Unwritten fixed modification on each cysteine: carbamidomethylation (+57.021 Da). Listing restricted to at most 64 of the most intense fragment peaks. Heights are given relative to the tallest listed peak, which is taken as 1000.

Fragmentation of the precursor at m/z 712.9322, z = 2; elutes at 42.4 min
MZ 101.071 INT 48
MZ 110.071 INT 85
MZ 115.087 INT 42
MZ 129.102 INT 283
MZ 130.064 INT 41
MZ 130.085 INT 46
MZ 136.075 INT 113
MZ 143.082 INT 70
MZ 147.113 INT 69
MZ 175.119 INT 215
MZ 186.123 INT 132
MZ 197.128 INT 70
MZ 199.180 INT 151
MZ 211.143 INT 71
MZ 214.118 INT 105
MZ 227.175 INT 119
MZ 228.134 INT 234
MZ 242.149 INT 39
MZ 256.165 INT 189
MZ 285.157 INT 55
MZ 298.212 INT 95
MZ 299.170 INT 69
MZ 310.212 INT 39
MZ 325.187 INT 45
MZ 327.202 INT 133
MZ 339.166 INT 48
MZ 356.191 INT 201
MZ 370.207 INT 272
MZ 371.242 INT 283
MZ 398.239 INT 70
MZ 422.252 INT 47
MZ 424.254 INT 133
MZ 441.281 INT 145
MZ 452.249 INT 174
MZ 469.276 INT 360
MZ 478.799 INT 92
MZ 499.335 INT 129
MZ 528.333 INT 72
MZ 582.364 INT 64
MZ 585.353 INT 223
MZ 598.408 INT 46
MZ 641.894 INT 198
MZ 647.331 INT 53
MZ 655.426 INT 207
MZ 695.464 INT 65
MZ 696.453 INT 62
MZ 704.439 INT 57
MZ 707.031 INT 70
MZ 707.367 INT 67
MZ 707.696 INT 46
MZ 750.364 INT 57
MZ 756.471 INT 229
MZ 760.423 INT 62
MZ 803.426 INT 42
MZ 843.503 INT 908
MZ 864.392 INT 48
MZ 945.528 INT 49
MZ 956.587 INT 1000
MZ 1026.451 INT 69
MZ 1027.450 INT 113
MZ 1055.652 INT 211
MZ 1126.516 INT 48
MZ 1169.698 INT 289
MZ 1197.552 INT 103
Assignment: AAINVISTGVKPVR
Est. probability: 0.99
Formula: C63H113N19O18
Calculated mass: 1423.8511 Da
Matched intensity: 70%
Backbone bonds with an ion: 11 of 13
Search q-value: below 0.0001
Organism: Nasonia vitripennis
Neutral mass: 1423.850 Da
Order taken from the database: P12-V13
Interpreted peaks: 175.12 [y1], 371.24 [y3], 499.34 [y4], 598.41 [y5], 655.43 [y6], 756.47 [y7], 843.50 [y8], 422.25 [y8²⁺], 956.59 [y9], 478.80 [y9²⁺], 1055.65 [y10], 528.33 [y10²⁺], 1169.70 [y11], 585.35 [y11²⁺], 641.89 [y12²⁺], 143.08 [b2], 256.17 [b3], 370.21 [b4], 469.28 [b5], 582.36 [b6], 452.25 [b5-NH3], 115.09 [a2], 441.28 [a5], 186.12 [int NV-CO], 197.13 [int PV], 214.12 [int NV], 228.13 [int IN], 299.17 [int AIN], 327.20 [int INV], 398.24 [int AINV]

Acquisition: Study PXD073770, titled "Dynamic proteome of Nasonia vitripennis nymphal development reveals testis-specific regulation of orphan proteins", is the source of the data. Origin (species): Nasonia vitripennis. Proteolytic enzyme: trypsin. The mass spectrometer was Q Exactive HF.